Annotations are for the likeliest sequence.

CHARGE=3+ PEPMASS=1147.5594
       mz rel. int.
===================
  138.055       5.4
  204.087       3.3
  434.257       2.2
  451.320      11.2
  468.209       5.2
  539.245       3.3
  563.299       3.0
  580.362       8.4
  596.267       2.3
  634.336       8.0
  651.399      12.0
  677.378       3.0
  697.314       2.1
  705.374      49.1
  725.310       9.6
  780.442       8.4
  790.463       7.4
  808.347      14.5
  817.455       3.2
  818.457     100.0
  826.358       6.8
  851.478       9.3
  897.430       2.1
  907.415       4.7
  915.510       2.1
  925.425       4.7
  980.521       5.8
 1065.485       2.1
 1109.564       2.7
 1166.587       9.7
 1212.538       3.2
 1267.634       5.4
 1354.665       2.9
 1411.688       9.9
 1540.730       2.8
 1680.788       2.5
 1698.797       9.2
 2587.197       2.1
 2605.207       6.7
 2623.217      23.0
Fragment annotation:
* 451.320 = y1 +K(tmtpro)
* 580.362 = y2 +E
* 651.399 = y3 +A
* 780.442 = y4 +E
* 851.478 = y5 +A
* 980.521 = y6 +E
* 1109.564 = y7 +E
* 1166.587 = y8 +G
* 1267.634 = y9 +T
* 1354.665 = y10 +S
* 1411.688 = y11 +G
* 1540.730 = y12 +E
* 1698.797 = y14 +GT
* 2623.217 = y24
* 434.257 = b1 +(tmtpro)-E
* 563.299 = b2 +E
* 634.336 = b3 +A
* 705.374 = b4 +A
* 818.457 = b5 +I
* 915.510 = b6 +P
* 1680.788 = y14-H2O
* 2605.207 = y24-H2O
* 677.378 = a4
* 790.463 = a5
* 468.209 = int. PPGTD
* 539.245 = int. PPGTDA
Top hit: (tmtpro)-EEAAIPPGTDAGETVGTEGSTGEEAEAEK(tmtpro)
Match confidence: firm
Error: -1.4 ppm; Share of listed intensity explained: 83%; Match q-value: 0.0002; Protein: Amphiphysin (Amph, O08838); Order not shown by the fragments: P7-V15, G16-T17

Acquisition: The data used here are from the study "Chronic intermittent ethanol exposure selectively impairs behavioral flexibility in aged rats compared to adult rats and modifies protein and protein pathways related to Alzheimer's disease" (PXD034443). The sample originates from Rattus norvegicus. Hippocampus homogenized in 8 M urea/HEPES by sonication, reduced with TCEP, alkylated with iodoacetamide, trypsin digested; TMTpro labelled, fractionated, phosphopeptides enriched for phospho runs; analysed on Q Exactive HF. Experimental condition: material: hippocampus; time: young adult (8 weeks old at start); tmt mix: ethanol gavage and water gavage rats; fraction: 23. Peptides were generated by digestion with trypsin. Tandem mass spectra were obtained on Q Exactive HF.